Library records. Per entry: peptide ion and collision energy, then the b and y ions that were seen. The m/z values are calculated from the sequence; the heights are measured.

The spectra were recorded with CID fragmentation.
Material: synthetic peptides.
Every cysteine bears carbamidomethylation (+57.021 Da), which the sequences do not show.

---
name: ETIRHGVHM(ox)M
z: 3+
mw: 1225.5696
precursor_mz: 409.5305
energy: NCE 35
mass_to_charge: [150.058, 297.094, 319.174, 465.749, 498.747, 539.267, 549.271, 590.242]
rel: [3, 30, 3, 17, 33, 100, 7, 10]
label: ["y1", "y2", "b5 2+", "b8 2+", "y8 2+", "b9 2+", "y9 2+", "y5"]

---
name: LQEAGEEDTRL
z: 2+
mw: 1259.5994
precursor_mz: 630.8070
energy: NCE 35
mass_to_charge: [242.150, 288.203, 317.164, 371.193, 389.251, 442.230, 445.714, 499.251, 504.278, 510.236, 565.260, 574.265, 762.363, 819.384, 872.363, 890.421, 973.411, 1019.464, 1129.512]
rel: [46, 3, 7, 25, 45, 22, 16, 19, 20, 6, 90, 30, 13, 57, 23, 52, 2, 100, 3]
label: ["b2", "y2", "y5 2+", "b3", "y3", "b4", "y8 2+", "b5", "y4", "y9 2+", "b10 2+", "y10 2+", "y6", "y7", "b8", "y8", "b9", "y9", "b10"]

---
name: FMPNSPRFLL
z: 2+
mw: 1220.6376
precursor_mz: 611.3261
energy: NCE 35
mass_to_charge: [279.116, 472.272, 537.792, 545.779, 577.244, 645.408, 732.440, 943.536]
rel: [4, 100, 2, 10, 2, 2, 1, 20]
label: ["b2", "y8 2+", "y9 2+", "b9 2+", "b5", "y5", "y6", "y8"]

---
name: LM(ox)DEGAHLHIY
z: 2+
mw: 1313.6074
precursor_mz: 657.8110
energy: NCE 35
mass_to_charge: [261.127, 295.165, 376.154, 377.206, 405.716, 432.224, 442.203, 470.238, 505.196, 510.732, 527.751, 545.308, 562.218, 567.274, 601.269, 633.255, 682.367, 753.404, 770.314, 810.426, 883.398, 939.468, 1020.457, 1054.495, 1133.541]
rel: [6, 10, 8, 3, 3, 9, 1, 3, 6, 66, 7, 15, 2, 100, 14, 12, 10, 3, 8, 16, 9, 12, 19, 27, 3]
label: ["b2", "y2", "b3", "y6 2+", "y7 2+", "y3", "b8 2+", "y8 2+", "b4", "b9 2+", "y9 2+", "y4", "b5", "b10 2+", "y10 2+", "b6", "y5", "y6", "b7", "y7", "b8", "y8", "b9", "y9", "b10"]

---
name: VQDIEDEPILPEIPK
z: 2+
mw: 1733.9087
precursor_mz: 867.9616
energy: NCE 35
mass_to_charge: [244.166, 343.161, 357.250, 456.245, 486.292, 583.345, 585.288, 696.429, 700.315, 809.513, 829.357, 906.566, 1035.609, 1039.494, 1150.635, 1152.578, 1279.678, 1378.674, 1392.762, 1491.758, 1507.789]
rel: [2, 3, 3, 2, 1, 100, 3, 11, 4, 2, 20, 43, 9, 11, 16, 84, 17, 4, 4, 22, 10]
label: ["y2", "b3", "y3", "b4", "y4", "y5", "b5", "y6", "b6", "y7", "b7", "y8", "y9", "b9", "y10", "b10", "y11", "b12", "y12", "b13", "y13"]

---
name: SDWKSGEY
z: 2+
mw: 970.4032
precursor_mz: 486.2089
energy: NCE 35
mass_to_charge: [182.081, 203.066, 311.124, 368.145, 385.179, 389.146, 395.672, 442.693, 455.177, 517.241, 583.272, 604.273, 661.294, 769.352, 790.337, 884.378]
rel: [28, 36, 1, 2, 24, 12, 3, 5, 14, 4, 31, 3, 2, 100, 38, 2]
label: ["y1", "b2", "y2", "y3", "y6 2+", "b3", "b7 2+", "y7 2+", "y4", "b4", "y5", "b5", "b6", "y6", "b7", "y7"]

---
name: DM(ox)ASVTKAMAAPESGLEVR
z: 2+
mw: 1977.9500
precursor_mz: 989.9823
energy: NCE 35
mass_to_charge: [403.230, 621.255, 660.367, 679.858, 730.382, 820.387, 823.433, 858.951, 886.463, 932.469, 951.427, 1022.465, 1028.537, 1093.502, 1159.578, 1230.615, 1319.597, 1358.710, 1459.757]
rel: [7, 4, 15, 4, 7, 11, 7, 7, 100, 59, 15, 7, 48, 19, 48, 63, 4, 15, 19]
label: ["y3", "b6", "y6", "y13 2+", "y14 2+", "b8", "y16 2+", "y17 2+", "y8", "y18 2+", "b9", "b10", "y10", "b11", "y11", "y12", "b13", "y13", "y14"]

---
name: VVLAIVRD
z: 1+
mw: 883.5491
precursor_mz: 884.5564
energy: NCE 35
mass_to_charge: [290.146, 312.228, 383.265, 389.214, 496.349, 502.298, 573.336, 595.418, 686.420, 751.519, 785.488]
rel: [2, 12, 33, 2, 29, 3, 5, 11, 8, 100, 22]
label: ["y2", "b3", "b4", "y3", "b5", "y4", "y5", "b6", "y6", "b7", "y7"]

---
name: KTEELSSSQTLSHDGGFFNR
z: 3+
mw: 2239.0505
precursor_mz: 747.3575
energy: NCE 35
mass_to_charge: [230.150, 244.621, 289.162, 301.163, 344.679, 359.193, 388.195, 431.711, 436.230, 475.217, 488.235, 495.741, 518.733, 546.264, 575.275, 583.299, 601.319, 602.806, 625.799, 640.320, 646.322, 688.351, 689.829, 697.342, 714.852, 733.345, 772.365, 775.383, 776.861, 800.876, 812.369, 820.377, 829.387, 862.415, 876.919, 902.921, 941.440, 949.427, 976.455, 990.474, 1005.961, 1033.477, 1036.459, 1056.485, 1091.521, 1149.544, 1204.606, 1250.591, 1291.638, 1465.682]
rel: [2, 2, 3, 5, 2, 2, 2, 2, 4, 11, 5, 2, 7, 4, 4, 11, 10, 3, 7, 7, 5, 7, 7, 48, 15, 11, 16, 2, 7, 3, 32, 41, 5, 3, 21, 6, 26, 21, 4, 4, 48, 5, 31, 100, 5, 8, 6, 4, 4, 2]
label: ["b2", "b4 2+", "y2", "b5 2+", "b6 2+", "b3", "b7 2+", "b8 2+", "y3", "y8 2+", "b4", "b9 2+", "y9 2+", "b10 2+", "y10 2+", "y4", "b5", "b11 2+", "y11 2+", "y5", "b12 2+", "b6", "y12 2+", "y6", "b13 2+", "y13 2+", "b14 2+", "b7", "y14 2+", "b15 2+", "y7", "y15 2+", "b16 2+", "b8", "y16 2+", "b17 2+", "y17 2+", "y8", "b18 2+", "b9", "y18 2+", "b19 2+", "y9", "y19 2+", "b10", "y10", "b11", "y11", "b12", "y13"]

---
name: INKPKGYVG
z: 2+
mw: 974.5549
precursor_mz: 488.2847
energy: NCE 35
mass_to_charge: [175.108, 227.145, 228.134, 310.674, 338.171, 356.229, 374.721, 395.193, 401.235, 431.743, 450.769, 453.282, 523.287, 581.377, 620.340, 638.398, 748.435, 801.462, 862.478]
rel: [7, 11, 28, 1, 6, 7, 11, 6, 7, 49, 80, 4, 1, 6, 100, 2, 47, 12, 8]
label: ["y2", "b4 2+", "b2", "y6 2+", "y3", "b3", "y7 2+", "y4", "b7 2+", "y8 2+", "b8 2+", "b4", "y5", "b5", "y6", "b6", "y7", "b7", "y8"]

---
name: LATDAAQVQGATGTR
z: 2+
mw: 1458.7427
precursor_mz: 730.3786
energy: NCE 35
mass_to_charge: [276.167, 286.176, 333.188, 401.203, 434.236, 472.240, 505.273, 543.277, 562.294, 587.794, 638.318, 671.336, 673.837, 690.353, 770.404, 789.421, 898.463, 917.480, 955.484, 988.517, 1026.521, 1059.554, 1127.569, 1174.581, 1184.591, 1275.629, 1285.638]
rel: [2, 2, 17, 6, 37, 9, 13, 14, 83, 2, 11, 21, 9, 100, 43, 64, 36, 55, 7, 45, 20, 14, 11, 7, 2, 2, 3]
label: ["y2", "b3", "y3", "b4", "y4", "b5", "y5", "b6", "y6", "y12 2+", "y13 2+", "b7", "y14 2+", "y7", "b8", "y8", "b9", "y9", "b10", "y10", "b11", "y11", "b12", "y12", "b13", "y13", "b14"]